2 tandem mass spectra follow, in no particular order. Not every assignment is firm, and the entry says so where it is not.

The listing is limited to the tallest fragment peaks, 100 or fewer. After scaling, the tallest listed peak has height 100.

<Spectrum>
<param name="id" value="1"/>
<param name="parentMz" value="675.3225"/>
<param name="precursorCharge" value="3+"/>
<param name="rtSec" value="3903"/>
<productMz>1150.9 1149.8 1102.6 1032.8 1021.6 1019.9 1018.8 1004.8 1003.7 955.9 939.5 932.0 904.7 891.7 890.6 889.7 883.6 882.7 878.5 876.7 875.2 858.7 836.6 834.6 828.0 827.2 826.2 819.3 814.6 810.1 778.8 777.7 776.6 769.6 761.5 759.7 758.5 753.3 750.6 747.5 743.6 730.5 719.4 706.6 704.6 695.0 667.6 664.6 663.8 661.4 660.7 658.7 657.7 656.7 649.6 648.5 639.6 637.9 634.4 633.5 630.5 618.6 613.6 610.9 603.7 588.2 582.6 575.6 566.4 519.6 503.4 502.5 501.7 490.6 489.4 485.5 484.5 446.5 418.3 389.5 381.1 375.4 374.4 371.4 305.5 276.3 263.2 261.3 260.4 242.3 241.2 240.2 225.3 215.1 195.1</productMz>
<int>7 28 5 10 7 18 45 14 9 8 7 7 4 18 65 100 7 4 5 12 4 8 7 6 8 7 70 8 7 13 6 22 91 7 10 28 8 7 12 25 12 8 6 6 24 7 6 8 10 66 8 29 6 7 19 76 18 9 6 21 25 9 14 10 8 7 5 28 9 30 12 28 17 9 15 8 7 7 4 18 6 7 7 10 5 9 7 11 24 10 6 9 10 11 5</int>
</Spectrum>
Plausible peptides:
* (+43.01)-AMKDEEKMELQEMQLK | possible, 50%
* AMKDEEK(+43.01)MELQEMQLK | unlikely, 15%
* AMK(+43.01)DEEKMELQEMQLK | unlikely, 15%
Localization is not certain.
Protein's organism: Mus musculus
Precursor neutral mass: 2022.946 Da
Peaks accounted for, taking the likeliest candidate: 260.4 y2; 519.6 y4; 648.5 y5; 776.6 y6; 889.7 y7; 1018.8 y8; 1149.8 y9; 575.6 y9(2+); 639.6 y10(2+); 826.2 y13(2+); 955.9 y15(2+); 374.4 b3; 489.4 b4; 747.5 b6; 819.3 b13(2+); 939.5 b15(2+); 242.3 y2-18; 371.4 y3-17; 758.5 y6-18; 730.5 b6-17; 810.1 b13-18(2+); 630.5 y5-18 or y10-18(2+); 649.6 y5+i; 777.7 y6+i; 890.6 y7+i; 1019.9 y8+i; 1150.9 y9+i

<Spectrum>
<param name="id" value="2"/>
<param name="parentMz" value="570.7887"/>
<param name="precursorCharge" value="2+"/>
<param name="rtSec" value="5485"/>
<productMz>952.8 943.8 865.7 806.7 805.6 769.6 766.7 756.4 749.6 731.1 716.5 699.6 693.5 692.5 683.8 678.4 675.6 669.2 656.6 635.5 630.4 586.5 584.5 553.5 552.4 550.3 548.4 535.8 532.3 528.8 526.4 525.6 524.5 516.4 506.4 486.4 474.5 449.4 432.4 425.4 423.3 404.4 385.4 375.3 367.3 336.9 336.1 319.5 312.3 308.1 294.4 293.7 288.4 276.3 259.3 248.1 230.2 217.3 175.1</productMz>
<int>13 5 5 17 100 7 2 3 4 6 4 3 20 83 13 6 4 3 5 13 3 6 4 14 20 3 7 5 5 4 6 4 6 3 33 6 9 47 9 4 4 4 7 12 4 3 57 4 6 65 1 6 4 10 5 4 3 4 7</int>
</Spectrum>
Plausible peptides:
* (+57.02)-MFLWMVTR | likely, 75%
* M(+57.02)FLWMVTR | unlikely, 15%
Localization is not certain.
Precursor neutral mass: 1139.563 Da
Peaks accounted for, taking the likeliest candidate: 175.1 y1; 276.3 y2; 375.3 y3; 506.4 y4; 692.5 y5; 805.6 y6; 952.8 y7; 336.1 b2; 449.4 b3; 635.5 b4; 865.7 b6; 259.3 y2-17; 432.4 b3-17; 308.1 a2; 693.5 y5+i; 806.7 y6+i

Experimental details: The sample comes from Mus musculus. Digestion of the proteins employed trypsin. Spectra from LTQ Orbitrap Elite, fragmentation method CID. Fragment masses are of low resolution, good to about 0.5 m/z.